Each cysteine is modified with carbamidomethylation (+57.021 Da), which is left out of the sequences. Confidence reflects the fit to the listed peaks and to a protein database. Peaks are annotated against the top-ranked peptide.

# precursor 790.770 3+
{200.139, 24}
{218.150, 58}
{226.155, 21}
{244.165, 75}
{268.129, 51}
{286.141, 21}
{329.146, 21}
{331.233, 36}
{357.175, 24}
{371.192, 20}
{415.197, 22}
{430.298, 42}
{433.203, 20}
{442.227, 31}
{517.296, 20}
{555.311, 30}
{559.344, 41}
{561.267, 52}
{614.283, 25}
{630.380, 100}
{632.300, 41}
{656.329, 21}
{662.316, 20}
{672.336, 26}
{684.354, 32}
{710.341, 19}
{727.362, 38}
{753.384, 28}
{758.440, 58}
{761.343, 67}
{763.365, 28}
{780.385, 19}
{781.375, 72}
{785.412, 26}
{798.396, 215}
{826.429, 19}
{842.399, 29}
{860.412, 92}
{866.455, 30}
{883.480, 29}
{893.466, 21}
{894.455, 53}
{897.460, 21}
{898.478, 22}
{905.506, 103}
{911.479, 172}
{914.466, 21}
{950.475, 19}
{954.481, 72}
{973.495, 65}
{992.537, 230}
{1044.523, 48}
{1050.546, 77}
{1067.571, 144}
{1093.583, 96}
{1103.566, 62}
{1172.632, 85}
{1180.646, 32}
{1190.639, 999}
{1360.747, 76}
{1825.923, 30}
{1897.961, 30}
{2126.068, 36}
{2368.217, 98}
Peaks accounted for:
| m/z | ion |
|---|---|
| 218.150 | y2 +AK |
| 331.233 | y3 +L |
| 430.298 | y4 +V |
| 559.344 | y5 +E |
| 630.380 | y6 +A |
| 758.440 | y7 +Q |
| 905.506 | y8 +F |
| 992.537 | y9 +S |
| 1093.583 | y10 +T |
| 1190.639 | y11 +P |
| 1360.747 | y13 +GI |
| 442.227 | b5 |
| 555.311 | b6 +L |
| 684.354 | b7 +E |
| 798.396 | b8 +N |
| 911.479 | b9 +I |
| 1067.571 | b11 +VG |
| 1180.646 | b12 +I |
| 200.139 | y2-H2O |
| 1172.632 | y11-H2O |
| 780.385 | b8-H2O |
| 781.375 | b8-NH3 |
| 893.466 | b9-H2O |
| 894.455 | b9-NH3 |
| 1050.546 | b11-NH3 |
| 883.480 | a9 |
| 268.129 | int PTS-H2O |
| 286.141 | int PTS |
| 329.146 | int QAE |
| 357.175 | int LEN |
| 371.192 | int AGEL |
| 433.203 | int PTSF |
| 561.267 | int PTSFQ |
| 632.300 | int PTSFQA |
Best match: LAAGELENIVGIPTSFQAEVLAK
Probability correct: 0.99
PTMs: none
Chemical formula: C107H176N26O34
Calculated monoisotopic mass: 2369.2842 Da
Cleavages seen: 17 of 22
Observed mass: 2369.288 Da
Order not shown by the fragments: L1-E5, A22-K23

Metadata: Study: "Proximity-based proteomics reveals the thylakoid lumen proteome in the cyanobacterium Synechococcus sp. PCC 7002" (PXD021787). The study's record names Synechococcus sp. and Picosynechococcus sp. PCC 7002. Recorded for this sample: strain: PCC 7002; material: cells; medium: A+ medium, 37 °C, continuous light; treatment: biotin-phenol 2.5 mM 30 min then H2O2 10 mM 1 min (APEX2 labelling); extract: streptavidin enrichment of biotinylated proteins, on-bead trypsin digest. Digestion protease: trypsin. For these measurements the instrument was Q Exactive HF-X. Processing: isotope clusters collapsed and converted to charge 1; other peaks left as measured.